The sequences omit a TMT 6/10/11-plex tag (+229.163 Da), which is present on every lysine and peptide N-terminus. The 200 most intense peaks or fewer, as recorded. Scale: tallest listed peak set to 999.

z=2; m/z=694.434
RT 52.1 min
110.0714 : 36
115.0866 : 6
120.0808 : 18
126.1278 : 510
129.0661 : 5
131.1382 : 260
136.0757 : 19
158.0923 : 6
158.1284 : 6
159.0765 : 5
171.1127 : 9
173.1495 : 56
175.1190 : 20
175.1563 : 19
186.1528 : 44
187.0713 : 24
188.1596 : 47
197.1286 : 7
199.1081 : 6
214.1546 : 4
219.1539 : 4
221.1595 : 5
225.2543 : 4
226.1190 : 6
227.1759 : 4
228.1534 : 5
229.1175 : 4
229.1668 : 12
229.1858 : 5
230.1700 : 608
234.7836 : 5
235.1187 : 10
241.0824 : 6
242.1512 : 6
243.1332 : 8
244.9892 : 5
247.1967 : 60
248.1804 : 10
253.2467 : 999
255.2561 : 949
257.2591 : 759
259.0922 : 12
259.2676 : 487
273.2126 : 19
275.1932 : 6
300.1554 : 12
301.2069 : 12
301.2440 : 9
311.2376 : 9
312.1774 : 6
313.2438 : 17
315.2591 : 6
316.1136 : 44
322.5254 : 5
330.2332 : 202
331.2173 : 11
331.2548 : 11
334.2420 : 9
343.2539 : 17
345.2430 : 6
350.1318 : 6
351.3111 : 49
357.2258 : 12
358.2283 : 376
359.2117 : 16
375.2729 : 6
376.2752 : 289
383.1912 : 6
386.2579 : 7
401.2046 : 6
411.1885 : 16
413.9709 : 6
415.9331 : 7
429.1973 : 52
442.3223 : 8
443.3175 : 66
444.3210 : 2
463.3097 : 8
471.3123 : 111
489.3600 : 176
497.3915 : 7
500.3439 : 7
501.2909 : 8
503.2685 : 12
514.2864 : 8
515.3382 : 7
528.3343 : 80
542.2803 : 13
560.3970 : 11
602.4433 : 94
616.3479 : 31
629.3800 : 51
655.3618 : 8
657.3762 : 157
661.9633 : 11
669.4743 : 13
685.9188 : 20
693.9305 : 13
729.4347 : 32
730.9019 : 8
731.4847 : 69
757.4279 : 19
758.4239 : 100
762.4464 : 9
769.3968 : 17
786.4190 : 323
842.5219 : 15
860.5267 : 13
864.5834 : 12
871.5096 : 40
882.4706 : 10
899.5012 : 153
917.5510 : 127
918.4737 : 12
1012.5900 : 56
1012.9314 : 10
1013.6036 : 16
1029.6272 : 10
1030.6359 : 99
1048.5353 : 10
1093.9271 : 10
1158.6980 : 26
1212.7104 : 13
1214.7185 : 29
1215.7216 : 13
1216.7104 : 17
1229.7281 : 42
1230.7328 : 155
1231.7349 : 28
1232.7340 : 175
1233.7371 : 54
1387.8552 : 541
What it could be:
1) QLGEEILK - 0.99
Molecular formula: C57[13C]8H112N12[15N]2O18 | Species: Pisum sativum | Residues whose order the peaks leave open: none
Interpreted peaks: y1 = 376.2752 | y2 = 489.3600 | y3 = 602.4433 | y4 = 731.4847 | y5 = 860.5267 | y6 = 917.5510 | y7 = 1030.6359 | b1 = 358.2283 | b2 = 471.3123 | b3 = 528.3343 | b4 = 657.3762 | b5 = 786.4190 | b6 = 899.5012 | b7 = 1012.5900 | y5-H2O = 842.5219 | b5-NH3 = 769.3968 | b6-NH3 = 882.4706 | a1 = 330.2332 | a2 = 443.3175 | a3 = 500.3439 | a4 = 629.3800 | a5 = 758.4239 | a6 = 871.5096 | p-NH3++ = 685.9188 | p = 1387.8552 | internal-LGE = 300.1554 | internal-GEE = 316.1136 | internal-LGEE = 429.1973 | whole tag = 230.1700 | reporter ion = 126.1278 | reporter ion = 131.1382 | a2 isotope = 444.3210

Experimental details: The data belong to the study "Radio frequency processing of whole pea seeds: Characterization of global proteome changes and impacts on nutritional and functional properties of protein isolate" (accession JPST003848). Sample origin: Lathyrus oleraceus subsp. oleraceus. Conditions of this sample: material: seed protein isolate. Digestion: trypsin. The data come from Q Exactive.